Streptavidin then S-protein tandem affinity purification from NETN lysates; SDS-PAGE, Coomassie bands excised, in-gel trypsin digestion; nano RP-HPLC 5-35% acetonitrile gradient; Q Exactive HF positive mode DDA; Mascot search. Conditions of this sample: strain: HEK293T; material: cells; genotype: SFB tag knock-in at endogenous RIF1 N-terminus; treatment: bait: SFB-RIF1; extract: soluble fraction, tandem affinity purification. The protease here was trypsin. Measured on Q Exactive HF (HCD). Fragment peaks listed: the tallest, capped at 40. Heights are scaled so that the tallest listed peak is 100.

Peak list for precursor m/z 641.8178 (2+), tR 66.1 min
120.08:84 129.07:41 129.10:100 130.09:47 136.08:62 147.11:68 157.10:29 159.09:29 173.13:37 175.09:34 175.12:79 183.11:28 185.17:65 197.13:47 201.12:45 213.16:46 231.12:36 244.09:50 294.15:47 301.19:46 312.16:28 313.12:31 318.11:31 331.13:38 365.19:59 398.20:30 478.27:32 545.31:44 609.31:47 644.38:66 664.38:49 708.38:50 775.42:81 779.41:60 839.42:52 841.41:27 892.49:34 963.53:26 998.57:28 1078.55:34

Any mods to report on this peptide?
Yes, modified as follows: oxidation on M11.

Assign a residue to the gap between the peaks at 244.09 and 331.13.
Peak-to-peak difference 87.04; matches serine (S), residue mass 87.03.

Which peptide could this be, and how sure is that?
AGDSLMVMIAM(ox)K
Posterior probability: 0.99
Next best: -

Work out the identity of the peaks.
129.07 → b2
129.10 → y1-H2O
130.09 → y1-NH3
147.11 → y1
244.09 → b3
294.15 → y2
301.19 → y3-CH4SO
313.12 → b4-H2O
331.13 → b4
365.19 → y3
478.27 → y4
545.31 → y5-CH4SO
609.31 → y5
644.38 → y6-CH4SO
708.38 → y6
775.42 → y7-CH4SO
839.42 → y7

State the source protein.
Methylcrotonoyl-CoA carboxylase subunit alpha, mitochondrial (MCCC1, Q96RQ3), residues 670 to 681.

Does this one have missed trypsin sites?
Count: 0.

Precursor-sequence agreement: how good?
Referenced to the computed m/z of 641.8138, the error is +6.2 ppm.